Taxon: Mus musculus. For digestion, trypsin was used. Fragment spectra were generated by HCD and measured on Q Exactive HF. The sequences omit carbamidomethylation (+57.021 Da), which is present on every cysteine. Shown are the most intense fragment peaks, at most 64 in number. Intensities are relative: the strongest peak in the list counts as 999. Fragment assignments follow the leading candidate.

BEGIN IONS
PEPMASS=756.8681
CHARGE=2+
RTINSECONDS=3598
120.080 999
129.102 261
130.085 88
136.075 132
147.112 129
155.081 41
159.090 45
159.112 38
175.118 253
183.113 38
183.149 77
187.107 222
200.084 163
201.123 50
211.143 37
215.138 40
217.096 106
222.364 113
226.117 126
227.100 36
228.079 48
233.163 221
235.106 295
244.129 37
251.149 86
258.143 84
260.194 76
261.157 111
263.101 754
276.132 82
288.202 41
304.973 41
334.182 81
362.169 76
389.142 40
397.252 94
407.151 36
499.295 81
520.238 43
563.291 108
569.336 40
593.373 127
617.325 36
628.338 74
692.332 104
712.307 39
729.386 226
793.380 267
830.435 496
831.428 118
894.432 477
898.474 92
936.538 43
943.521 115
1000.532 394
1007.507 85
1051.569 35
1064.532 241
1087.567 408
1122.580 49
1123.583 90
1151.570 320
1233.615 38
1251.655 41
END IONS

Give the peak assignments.
imm F 120.080 | b2 263.101 | y7-CH4SO 830.435 | y7 894.432 | y10-CH4SO 1087.567 | y9-CH4SO 1000.532 | y10 1151.570 | a2 235.106 | y6 793.380 | y1 175.118 | y9 1064.532 | y6-CH4SO 729.386 | internal-VS 187.107 | internal-VSG-H2O 226.117 | y8-CH4SO 943.521 | y4 563.291 | y5 692.332 | y8 1007.507 | internal-SGL 258.143 | y4-CH4SO 499.295 | b3 362.169 | y5-CH4SO 628.338 | y2 288.202 | internal-LT 215.138 | internal-VS-CO 159.112 | y11-NH3 1233.615 | internal-VSG 244.129

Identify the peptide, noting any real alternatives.
FDVSGLTTEQM[+15.9949]LR [99%]

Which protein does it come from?
Exopolyphosphatase PRUNE1 (Prune1, Q8BIW1), residues 223 to 235.

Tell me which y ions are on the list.
y1, y2, y4, y5, y6, y7, y8, y9 and y10.